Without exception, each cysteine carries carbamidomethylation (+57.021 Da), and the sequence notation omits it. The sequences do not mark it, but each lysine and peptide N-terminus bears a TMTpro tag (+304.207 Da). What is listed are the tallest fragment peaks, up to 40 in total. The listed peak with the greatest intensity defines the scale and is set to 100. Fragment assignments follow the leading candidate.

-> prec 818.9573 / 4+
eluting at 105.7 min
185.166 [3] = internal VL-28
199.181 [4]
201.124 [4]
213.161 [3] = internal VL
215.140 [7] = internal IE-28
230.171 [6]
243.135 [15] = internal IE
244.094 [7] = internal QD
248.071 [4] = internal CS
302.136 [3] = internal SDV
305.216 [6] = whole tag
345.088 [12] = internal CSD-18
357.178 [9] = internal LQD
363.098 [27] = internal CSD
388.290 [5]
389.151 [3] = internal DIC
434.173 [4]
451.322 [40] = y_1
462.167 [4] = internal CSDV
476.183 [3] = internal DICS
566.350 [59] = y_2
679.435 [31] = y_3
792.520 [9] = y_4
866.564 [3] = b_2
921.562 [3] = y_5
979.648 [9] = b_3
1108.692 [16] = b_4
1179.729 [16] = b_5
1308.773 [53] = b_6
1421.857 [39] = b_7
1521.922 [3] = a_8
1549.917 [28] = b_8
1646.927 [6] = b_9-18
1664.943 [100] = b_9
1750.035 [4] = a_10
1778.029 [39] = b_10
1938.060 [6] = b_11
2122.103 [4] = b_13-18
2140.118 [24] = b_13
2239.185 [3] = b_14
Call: EKIEAELQDICSDVLELLDK (near certain)
Calculated mass: 3271.8043 Da
Error: -1.3 ppm
Share of listed intensity explained: 96%
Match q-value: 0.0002
Protein's organism: Rattus norvegicus
Neutral mass: 3271.800 Da

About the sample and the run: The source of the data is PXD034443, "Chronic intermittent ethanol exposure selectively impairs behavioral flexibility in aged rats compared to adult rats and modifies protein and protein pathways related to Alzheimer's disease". Origin (species): Rattus norvegicus. The sample: material: hippocampus; time: young adult (8 weeks old at start); tmt mix: ethanol gavage and water gavage rats; fraction: 24. Protease: trypsin. Acquisition was done on Q Exactive HF.